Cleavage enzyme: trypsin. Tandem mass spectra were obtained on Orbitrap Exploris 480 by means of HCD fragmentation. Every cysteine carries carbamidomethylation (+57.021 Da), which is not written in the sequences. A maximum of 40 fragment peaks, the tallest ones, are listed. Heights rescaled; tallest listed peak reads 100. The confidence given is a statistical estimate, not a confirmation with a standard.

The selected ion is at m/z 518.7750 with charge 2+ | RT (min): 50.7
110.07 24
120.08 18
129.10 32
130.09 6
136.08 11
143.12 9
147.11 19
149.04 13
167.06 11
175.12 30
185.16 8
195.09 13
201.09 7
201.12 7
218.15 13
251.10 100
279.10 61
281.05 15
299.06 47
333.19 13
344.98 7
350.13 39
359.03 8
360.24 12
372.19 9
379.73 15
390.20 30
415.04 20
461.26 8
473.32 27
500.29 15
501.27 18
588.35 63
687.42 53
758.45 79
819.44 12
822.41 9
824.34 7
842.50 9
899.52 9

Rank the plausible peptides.
DYAVDIGKR
Certainty: 0.99

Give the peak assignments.
immonium Y 136.08
y1 175.12
a2 251.10
b2 279.10
b3 350.13
y3 360.24
y7(2+) 379.73
y8(2+) 461.26
y4 473.32
y5 588.35
y6 687.42
y7 758.45

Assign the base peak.
m/z 251.10 is a2: the first 2 residues (DY), charge 1+, minus CO.